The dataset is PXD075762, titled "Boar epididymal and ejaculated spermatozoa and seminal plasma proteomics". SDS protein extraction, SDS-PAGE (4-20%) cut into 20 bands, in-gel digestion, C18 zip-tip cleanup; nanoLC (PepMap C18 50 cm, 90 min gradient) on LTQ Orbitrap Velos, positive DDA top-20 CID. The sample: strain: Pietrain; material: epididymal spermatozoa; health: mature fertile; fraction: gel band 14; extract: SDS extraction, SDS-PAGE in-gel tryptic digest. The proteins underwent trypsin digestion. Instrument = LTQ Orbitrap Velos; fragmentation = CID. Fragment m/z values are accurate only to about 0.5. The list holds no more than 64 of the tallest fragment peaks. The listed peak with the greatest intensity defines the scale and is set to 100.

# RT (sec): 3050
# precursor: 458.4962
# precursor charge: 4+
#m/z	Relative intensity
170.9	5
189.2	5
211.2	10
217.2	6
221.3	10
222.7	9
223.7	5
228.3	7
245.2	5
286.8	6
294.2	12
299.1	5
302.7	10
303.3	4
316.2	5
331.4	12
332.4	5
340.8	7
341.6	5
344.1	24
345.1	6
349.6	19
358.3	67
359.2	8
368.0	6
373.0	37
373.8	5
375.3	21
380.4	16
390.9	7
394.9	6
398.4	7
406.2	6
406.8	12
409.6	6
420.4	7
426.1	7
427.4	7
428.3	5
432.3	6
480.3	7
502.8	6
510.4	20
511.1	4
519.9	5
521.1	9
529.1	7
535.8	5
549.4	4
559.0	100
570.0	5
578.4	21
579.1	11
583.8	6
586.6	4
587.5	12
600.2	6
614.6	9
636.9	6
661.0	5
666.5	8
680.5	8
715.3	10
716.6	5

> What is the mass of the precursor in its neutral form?
(m/z − 1.00728) × 4 = 1829.956 Da.

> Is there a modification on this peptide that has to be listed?
No, nothing to report.

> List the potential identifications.
ARFPDQPFIALEDRR - 0.99

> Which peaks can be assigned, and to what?
mz,ion
211.2,b(2)-NH3
228.3,b(2)
294.2,b(5)++
331.4,y(2)
358.3,b(6)++ or b(3)-NH3
373.0,y(9)+++
375.3,b(3)
380.4,y(6)++
406.8,b(7)++
510.4,y(8)++
559.0,y(9)++
587.5,b(5)
715.3,b(6)

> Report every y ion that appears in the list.
y2, y6, y8 and y9.